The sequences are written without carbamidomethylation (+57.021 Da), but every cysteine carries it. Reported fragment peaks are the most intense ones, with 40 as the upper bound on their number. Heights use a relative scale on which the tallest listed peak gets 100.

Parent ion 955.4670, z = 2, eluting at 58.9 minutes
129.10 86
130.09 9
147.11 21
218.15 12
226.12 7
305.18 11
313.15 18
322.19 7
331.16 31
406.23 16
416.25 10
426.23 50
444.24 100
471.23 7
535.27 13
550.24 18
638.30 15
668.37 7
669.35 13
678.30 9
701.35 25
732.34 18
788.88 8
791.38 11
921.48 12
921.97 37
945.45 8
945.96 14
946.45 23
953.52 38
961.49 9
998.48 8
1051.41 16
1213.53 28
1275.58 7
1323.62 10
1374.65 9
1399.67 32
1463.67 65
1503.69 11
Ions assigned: 147.11 [y1 +K]; 218.15 [y2 +A]; 305.18 [y3 +S]; 406.23 [y4 +T]; 535.27 [y5 +E]; 471.23 [b4]; 998.48 [b8]; 1275.58 [b10 +NY]; 638.30 [b10^2]; 1374.65 [b11 +V]; 1503.69 [b12 +E]; 129.10 [y1-H2O]; 130.09 [y1-NH3]; 945.96 [parent-H2O^2]; 946.45 [parent-NH3^2]
Sequence: NRAEQWNVNYVETSAK with an M+1 precursor
Match confidence: 0.90
Chemical formula: C82H125N25O28
Calculated monoisotopic mass: 1907.9126 Da
Share of listed intensity explained: 31%
Observed mass: 1908.919 Da (M+1 peak)
Stretches of unproven order: N1-E4, Q5-V8, N9-Y10
Likely co-fragmented peptide: SDKLPEEM(+15.99)GLLQGSSGDK (2+), giving 331.16 [b3]; 444.24 [b4]; 550.24 [y6]; 678.30 [y7]; 791.38 [y8]; 961.49 [y10]; 1463.67 [y14]

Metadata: Derived from Homo sapiens. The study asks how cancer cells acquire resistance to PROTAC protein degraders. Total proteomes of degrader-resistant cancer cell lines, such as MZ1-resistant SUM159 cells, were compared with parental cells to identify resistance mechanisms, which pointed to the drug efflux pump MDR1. The sample: strain: SUM159; material: cancer cells; resistance: MZ1-resistant; extract: total proteome. Enzyme: trypsin. Precursors were fragmented using HCD.